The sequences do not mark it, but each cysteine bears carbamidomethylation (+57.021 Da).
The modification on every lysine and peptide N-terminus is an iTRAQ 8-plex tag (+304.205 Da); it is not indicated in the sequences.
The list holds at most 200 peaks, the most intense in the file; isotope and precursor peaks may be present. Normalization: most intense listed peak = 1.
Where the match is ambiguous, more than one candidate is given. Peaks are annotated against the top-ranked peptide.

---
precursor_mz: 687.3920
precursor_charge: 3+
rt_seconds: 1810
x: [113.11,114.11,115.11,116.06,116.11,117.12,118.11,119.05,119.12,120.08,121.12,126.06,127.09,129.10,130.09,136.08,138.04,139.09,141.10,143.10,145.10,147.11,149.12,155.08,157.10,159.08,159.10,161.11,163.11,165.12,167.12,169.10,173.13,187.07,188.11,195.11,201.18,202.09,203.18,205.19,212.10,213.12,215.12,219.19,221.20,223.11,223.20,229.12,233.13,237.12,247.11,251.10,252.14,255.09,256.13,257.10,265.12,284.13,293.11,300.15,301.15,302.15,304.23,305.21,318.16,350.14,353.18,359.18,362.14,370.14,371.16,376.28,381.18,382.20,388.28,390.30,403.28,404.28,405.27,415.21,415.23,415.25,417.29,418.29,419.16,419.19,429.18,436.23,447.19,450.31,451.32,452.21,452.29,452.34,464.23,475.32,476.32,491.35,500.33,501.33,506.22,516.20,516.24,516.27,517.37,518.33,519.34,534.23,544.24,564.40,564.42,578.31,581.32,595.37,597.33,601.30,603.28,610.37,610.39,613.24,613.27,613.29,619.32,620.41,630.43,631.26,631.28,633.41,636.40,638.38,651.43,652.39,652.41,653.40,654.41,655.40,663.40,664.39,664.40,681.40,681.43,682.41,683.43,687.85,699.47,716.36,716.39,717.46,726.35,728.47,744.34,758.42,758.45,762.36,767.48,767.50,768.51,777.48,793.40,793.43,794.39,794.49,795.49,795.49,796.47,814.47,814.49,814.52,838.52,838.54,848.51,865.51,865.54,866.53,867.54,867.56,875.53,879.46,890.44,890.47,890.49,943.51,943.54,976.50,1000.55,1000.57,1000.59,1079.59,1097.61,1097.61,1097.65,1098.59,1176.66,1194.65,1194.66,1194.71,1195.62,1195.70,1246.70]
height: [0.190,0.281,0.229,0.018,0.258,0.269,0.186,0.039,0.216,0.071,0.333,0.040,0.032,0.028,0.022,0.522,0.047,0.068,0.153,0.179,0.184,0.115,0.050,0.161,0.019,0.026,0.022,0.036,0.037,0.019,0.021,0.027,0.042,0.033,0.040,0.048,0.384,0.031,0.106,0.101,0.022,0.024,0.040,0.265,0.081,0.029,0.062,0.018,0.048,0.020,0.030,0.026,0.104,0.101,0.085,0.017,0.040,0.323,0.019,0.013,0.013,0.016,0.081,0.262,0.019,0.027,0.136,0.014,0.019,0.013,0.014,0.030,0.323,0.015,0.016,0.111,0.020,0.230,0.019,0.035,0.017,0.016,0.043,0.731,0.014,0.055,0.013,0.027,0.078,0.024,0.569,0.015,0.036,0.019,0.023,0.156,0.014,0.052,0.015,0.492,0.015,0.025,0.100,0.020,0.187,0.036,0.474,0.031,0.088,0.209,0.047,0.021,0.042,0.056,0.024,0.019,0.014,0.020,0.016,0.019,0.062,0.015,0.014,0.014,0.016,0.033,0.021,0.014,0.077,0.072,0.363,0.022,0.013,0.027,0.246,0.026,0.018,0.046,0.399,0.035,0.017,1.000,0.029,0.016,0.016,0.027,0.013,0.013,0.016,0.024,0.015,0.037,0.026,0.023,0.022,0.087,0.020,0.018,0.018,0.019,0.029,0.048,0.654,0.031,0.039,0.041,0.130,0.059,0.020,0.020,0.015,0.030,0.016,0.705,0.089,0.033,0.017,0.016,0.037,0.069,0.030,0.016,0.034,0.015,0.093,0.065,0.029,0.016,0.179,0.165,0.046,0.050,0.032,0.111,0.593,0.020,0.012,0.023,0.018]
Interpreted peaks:
y1	451.32
y2	564.40
y3	651.43
y4	814.49
y5	943.54
y7	1097.61
y8	1194.66
b1	418.29
b2	519.34
b3	682.41
b4	795.49
b5	866.53
b9	1246.70
y7-18	1079.59
y8-18	1176.66
b2-18	501.33
b3-18	664.40
b4-18	777.48
b5-18	848.51
a1	390.30
a2	491.35
a3	654.41
a4	767.50
PG-28 internal	127.09
PG internal	155.08
GE-28 internal	159.08
PP-28 internal	167.12
AP internal	169.10
GE internal	187.07
PP internal	195.11
YS-28 internal	223.11
TY-28 internal	237.12
YS internal	251.10
TY internal	265.12
EY internal	293.11
PGEY internal	447.19
PPGEY internal	544.24
immonium Y	136.08
tag ion	305.21
reporter	113.11
reporter	114.11
reporter	115.11
reporter	116.11
reporter	117.12
reporter	118.11
reporter	119.12
reporter	121.12
Plausible peptides:
1. ITYIAPPGEYSLK, probability 99%
PTMs: only the fixed ones | Theoretical neutral mass: 2059.1815 Da | Matched intensity: 58% | Bond coverage: 11 of 12 | Protein's organism: Arachis hypogaea | Measured neutral mass: 2059.154 Da

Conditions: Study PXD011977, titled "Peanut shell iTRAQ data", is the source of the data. Sample species: Arachis hypogaea. Sample details: run type: fraction series; material: shell; extract: high-pH reversed-phase peptide fraction; itraq channels: mixed treatment conditions. Proteolysis was carried out with trypsin. Instrument | TripleTOF 5600.